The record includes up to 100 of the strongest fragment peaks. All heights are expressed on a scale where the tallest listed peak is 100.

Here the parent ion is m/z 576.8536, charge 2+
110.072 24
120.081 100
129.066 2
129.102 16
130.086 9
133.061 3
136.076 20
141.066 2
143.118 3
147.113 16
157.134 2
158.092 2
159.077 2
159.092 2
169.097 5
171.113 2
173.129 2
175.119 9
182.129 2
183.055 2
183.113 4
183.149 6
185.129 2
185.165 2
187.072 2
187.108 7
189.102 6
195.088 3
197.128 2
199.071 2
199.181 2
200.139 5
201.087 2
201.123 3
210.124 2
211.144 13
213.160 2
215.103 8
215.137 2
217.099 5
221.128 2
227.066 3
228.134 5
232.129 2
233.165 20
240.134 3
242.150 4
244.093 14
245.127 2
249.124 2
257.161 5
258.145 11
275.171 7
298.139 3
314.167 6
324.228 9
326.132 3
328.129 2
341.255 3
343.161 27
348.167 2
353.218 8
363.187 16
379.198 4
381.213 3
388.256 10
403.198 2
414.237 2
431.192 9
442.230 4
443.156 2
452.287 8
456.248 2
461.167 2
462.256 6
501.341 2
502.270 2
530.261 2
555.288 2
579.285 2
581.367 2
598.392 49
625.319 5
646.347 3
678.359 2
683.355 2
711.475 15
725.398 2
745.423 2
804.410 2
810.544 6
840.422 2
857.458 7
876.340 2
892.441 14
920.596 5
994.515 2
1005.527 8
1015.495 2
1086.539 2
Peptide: VDQVIPLLQK
Posterior probability: 0.99
Modifications: none
Theoretical neutral mass: 1151.6914 Da
Share of listed intensity explained: 33%
Peak annotations: y5 (598.392) | b3 (343.161) | y1 (147.113) | y1-H2O (129.102) | y6 (711.475) | y2-NH3 (258.145) | y3 (388.256) | int. IPL (324.228) | y1-NH3 (130.086) | int. PLLQ (452.287) | b2 (215.103) | y2 (275.171) | a2 (187.108) | y7 (810.544) | y2-H2O (257.161) | b4 (442.230) | b3-NH3 (326.132) | y4 (501.341) | int. DQVI (456.248) | a4 (414.237) | y5-NH3 (581.367)

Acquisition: Organisms in this study: Spodoptera frugiperda and Trichoplusia ni. Sample conditions: strain: Sf21; material: cells; extract: tryptic peptides, high pH reversed-phase prefractionated; method: MaxQuant Andromeda peak list, HCD FTMS. For digestion, trypsin was used. Note that fragments of known charge are reported as if singly charged.